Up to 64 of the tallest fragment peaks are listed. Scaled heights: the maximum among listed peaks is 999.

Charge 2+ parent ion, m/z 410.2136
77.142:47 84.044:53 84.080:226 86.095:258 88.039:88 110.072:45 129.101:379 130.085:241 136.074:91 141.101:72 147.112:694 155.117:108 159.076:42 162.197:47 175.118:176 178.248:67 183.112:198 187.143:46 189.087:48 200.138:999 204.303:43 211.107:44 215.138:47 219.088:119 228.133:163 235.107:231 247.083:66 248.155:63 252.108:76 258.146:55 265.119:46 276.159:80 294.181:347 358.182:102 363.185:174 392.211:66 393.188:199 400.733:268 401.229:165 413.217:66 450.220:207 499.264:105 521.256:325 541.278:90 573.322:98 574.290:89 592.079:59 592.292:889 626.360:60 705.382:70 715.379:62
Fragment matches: {"Imm-E-H2O": 84.04, "Imm-K-NH3": 84.08, "Imm-L/I": 86.10, "y1-H2O": 129.10, "y1-NH3": 130.09, "y1": 147.11, "AS internal": 159.08, "a2": 200.14, "b2-NH3": 211.11, "b2": 228.13, "y2-H2O": 258.15, "y2": 276.16, "y3": 363.19, "y4": 450.22, "y5": 521.26, "y6-H2O": 574.29, "y6": 592.29, "y7": 705.38}
Candidate sequences:
  NLAASSEK, firm
Modified residues: none | Calculated monoisotopic mass: 818.4134 Da | Precursor error: -0.9 ppm | Bonds covered: 7 of 7 | Precursor neutral mass: 818.413 Da

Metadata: Yeast (Saccharomyces cerevisiae) strains expressing HA-tagged Tom40 or a Tom40-18 variant were compared with a pdr5-deletion strain carrying the empty p426-ADH vector, four replicates each. The design likely probes proteins associated with the mitochondrial outer membrane translocase Tom40. Sample conditions: organism: Saccharomyces cerevisiae. Digested with trypsin. MS/MS fragmentation: HCD.